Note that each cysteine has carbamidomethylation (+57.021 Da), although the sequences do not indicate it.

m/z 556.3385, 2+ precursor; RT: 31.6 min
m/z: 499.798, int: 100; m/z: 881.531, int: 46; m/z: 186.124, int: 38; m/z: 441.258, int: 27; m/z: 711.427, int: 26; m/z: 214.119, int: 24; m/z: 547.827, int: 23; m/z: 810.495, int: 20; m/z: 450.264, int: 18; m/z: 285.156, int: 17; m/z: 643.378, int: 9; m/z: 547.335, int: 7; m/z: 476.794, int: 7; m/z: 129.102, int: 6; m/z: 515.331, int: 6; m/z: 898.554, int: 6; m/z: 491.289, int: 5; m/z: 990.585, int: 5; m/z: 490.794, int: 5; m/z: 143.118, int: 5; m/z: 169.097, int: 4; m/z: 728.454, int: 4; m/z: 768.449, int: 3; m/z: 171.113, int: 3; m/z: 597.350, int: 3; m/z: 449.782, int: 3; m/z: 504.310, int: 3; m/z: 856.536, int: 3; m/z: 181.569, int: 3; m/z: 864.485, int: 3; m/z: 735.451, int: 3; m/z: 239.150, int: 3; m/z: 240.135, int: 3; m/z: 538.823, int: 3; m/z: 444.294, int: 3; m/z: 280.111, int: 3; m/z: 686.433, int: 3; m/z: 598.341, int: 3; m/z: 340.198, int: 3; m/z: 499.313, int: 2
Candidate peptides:
* NVAVGRAGRVL, probability 99%
Formula: C47H86N18O13
Precursor mass error: +0.2 ppm
Backbone bonds with an ion: 8 of 10
Source protein: Profilin-2 (PFN2, P35080)
Protein's organism: Homo sapiens
What each peak is:
ion	m/z
y4	444.294
y5	515.331
y7	728.454
y9	898.554
y9^2+	449.782
y10^2+	499.313
b2	214.119
b3	285.156
b6	597.350
b9^2+	441.258
b10^2+	490.794
y7-NH3	711.427
y8-NH3	810.495
y9-NH3	881.531
b9-NH3	864.485
a2	186.124
precursor-H2O^2+	547.335
precursor-NH3^2+	547.827
internal-VA-CO	143.118
internal-VA	171.113

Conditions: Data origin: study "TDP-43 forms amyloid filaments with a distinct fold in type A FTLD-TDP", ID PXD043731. The sample was prepared from Homo sapiens. Digestion protease: chymotrypsin. Instrument and fragmentation method: Orbitrap Eclipse, HCD.